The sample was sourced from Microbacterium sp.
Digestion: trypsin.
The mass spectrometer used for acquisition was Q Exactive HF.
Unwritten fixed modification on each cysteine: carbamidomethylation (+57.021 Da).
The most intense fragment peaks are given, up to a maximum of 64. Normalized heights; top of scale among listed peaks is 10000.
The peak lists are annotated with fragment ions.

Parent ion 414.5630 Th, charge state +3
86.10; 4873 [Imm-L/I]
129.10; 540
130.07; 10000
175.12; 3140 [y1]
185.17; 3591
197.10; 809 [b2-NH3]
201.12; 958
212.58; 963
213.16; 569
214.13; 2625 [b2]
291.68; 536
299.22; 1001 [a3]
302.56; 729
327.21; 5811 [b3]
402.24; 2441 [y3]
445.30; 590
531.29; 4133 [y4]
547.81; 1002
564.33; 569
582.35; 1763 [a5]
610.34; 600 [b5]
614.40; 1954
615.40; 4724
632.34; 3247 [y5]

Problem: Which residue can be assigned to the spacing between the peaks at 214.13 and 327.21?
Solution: The gap amounts to 113.08; the matching residue is leucine or isoleucine (L/I) at residue mass 113.08.

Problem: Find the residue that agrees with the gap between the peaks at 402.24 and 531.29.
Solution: The difference is 129.05, which corresponds to glutamate (E), residue mass 129.04.

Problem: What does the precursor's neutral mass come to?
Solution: That works out to 1240.667 Da: (m/z − 1.00728) × 3.

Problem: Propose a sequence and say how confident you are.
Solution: GRIPWTENLR
Conf.: very strong, 99%